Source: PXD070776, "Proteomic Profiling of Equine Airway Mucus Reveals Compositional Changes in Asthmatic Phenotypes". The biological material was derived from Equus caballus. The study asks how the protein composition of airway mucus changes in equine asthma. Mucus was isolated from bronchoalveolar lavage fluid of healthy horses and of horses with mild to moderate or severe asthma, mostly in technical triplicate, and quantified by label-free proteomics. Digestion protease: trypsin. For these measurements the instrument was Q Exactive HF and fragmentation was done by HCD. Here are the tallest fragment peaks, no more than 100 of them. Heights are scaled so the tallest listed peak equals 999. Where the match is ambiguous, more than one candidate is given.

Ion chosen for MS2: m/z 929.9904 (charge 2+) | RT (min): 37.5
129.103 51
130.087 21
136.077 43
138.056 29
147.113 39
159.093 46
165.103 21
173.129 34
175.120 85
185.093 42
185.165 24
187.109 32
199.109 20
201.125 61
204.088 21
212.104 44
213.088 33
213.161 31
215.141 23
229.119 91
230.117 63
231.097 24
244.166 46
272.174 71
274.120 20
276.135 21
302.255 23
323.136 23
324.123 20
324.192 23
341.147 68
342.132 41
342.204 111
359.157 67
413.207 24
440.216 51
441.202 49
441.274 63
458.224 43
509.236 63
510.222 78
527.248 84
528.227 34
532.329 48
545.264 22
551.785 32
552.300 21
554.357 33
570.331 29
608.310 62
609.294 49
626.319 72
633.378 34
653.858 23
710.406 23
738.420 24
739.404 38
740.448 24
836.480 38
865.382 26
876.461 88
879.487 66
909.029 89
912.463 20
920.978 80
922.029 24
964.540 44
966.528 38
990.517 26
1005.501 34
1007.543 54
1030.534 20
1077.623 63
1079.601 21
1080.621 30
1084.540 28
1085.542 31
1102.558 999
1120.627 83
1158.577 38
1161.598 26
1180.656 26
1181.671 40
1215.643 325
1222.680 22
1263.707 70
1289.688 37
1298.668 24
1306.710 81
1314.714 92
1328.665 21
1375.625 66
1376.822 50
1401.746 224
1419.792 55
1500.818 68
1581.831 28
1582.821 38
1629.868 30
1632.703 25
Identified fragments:
m/z 175.120: y1 +R
m/z 532.329: y4 +PLF
m/z 633.378: y5 +T
m/z 876.461: y8 +GGE
m/z 1005.501: y9 +E
m/z 1102.558: y10 +P
m/z 551.785: y10^2
m/z 1215.643: y11 +L
m/z 1314.714: y12 +V
m/z 1401.746: y13 +S
m/z 1500.818: y14 +V
m/z 1629.868: y15 +Q(deam)
m/z 230.117: b2 +QT
m/z 359.157: b3 +Q(deam)
m/z 458.224: b4 +V
m/z 545.264: b5 +S
m/z 1084.540: y10-H2O
m/z 1085.542: y10-NH3
m/z 212.104: b2-H2O
m/z 213.088: b2-NH3
m/z 341.147: b3-H2O
m/z 342.132: b3-NH3
m/z 440.216: b4-H2O
m/z 441.202: b4-NH3
m/z 527.248: b5-H2O
m/z 528.227: b5-NH3
m/z 626.319: b6-H2O
m/z 739.404: b7-H2O
m/z 920.978: prec-H2O^2
m/z 185.165: internal VL-CO
m/z 187.109: internal VS
m/z 199.109: internal TP
m/z 201.125: internal Q(deam)V-CO
m/z 213.161: internal VL
m/z 229.119: internal Q(deam)V
m/z 231.097: internal TQ(deam)
Candidate: QTQ(deam)VSVLPEGGETPLFR
Estimated probability: 0.95
Mods: deamidation on Q3
Formula: C82H131N21O28
Explained intensity: 56%
Cleavages seen: 11 of 16
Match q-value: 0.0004
Taxon: Equus caballus
Observed mass: 1857.966 Da
Residues the ladder does not order: Q1-T2, G10-E12, P14-F16